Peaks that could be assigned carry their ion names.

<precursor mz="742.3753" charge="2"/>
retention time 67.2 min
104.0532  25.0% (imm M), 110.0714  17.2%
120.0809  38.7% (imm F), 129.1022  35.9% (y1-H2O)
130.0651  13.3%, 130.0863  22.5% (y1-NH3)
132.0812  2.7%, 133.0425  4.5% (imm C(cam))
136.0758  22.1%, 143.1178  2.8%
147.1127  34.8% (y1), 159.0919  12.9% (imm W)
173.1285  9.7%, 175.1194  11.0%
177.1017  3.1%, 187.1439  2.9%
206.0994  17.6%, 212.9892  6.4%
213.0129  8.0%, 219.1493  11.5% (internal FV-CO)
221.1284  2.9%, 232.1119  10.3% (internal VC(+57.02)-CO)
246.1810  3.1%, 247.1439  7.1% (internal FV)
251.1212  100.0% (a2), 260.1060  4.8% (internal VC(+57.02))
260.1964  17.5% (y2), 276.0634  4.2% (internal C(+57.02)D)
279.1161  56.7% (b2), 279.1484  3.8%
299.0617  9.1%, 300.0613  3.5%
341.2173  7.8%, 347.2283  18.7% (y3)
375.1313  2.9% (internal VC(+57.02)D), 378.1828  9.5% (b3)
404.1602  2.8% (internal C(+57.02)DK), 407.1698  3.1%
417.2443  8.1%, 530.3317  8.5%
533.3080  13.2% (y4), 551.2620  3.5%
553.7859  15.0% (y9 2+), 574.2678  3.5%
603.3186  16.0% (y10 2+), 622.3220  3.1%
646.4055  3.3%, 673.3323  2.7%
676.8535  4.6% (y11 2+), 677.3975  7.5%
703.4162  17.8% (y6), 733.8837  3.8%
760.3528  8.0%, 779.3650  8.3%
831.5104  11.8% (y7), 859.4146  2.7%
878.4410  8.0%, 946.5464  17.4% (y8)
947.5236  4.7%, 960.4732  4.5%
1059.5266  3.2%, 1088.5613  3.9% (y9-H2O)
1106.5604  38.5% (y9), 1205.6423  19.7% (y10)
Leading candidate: MFVC(+57.02)DKGLWSLK
Estimated confidence: 0.99
Other contenders: none
PTMs: carbamidomethylation on C4
Molecular formula: C68H106N16O17S2
Monoisotopic mass: 1482.7363 Da
Explained intensity: 71%
Bond coverage: 10 of 11
Order not fixed by the main ion series: G7-L8

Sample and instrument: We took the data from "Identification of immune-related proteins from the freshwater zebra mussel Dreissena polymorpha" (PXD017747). The specimen is from Dreissena polymorpha. The sample was digested using trypsin. Data were collected on Q Exactive HF.